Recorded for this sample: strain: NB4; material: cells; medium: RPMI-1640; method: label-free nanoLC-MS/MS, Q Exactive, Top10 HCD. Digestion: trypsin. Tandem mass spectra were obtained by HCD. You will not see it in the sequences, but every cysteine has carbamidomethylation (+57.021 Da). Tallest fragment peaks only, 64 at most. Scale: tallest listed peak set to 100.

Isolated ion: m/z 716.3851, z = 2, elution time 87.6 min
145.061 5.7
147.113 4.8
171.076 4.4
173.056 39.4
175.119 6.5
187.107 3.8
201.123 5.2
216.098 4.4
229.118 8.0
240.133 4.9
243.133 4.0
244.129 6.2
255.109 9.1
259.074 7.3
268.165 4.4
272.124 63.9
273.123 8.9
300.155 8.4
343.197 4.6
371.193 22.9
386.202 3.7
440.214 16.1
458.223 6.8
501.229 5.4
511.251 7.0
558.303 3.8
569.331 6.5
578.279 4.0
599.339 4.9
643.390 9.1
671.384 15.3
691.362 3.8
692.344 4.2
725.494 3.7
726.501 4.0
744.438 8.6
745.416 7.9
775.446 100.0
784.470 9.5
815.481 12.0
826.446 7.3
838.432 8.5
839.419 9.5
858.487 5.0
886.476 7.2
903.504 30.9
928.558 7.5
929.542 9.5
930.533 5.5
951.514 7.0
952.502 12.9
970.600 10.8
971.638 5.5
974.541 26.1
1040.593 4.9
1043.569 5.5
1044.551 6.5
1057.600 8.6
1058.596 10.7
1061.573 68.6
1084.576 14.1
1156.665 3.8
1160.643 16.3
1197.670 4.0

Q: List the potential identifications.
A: [+43.0058]-EVVSAQPATFLAR
Reliability: 0.99

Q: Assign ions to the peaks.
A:
mz,ion
145.061,a1
173.056,b1
175.119,y1
187.107,internal VS
244.129,a2
272.124,b2
343.197,a3
371.193,b3
386.202,internal VSAQ
440.214,b4-H2O
458.223,b4
511.251,b5-H2O
775.446,y7
886.476,y8-NH3
903.504,y8
974.541,y9
1043.569,y10-H2O
1044.551,y10-NH3
1061.573,y10
1160.643,y11

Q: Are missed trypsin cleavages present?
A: Zero missed sites.

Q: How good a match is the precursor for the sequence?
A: Calculated m/z: 716.3832; error: +2.7 ppm.

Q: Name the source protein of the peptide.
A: Progranulin (GRN, P28799), residues 498 to 510.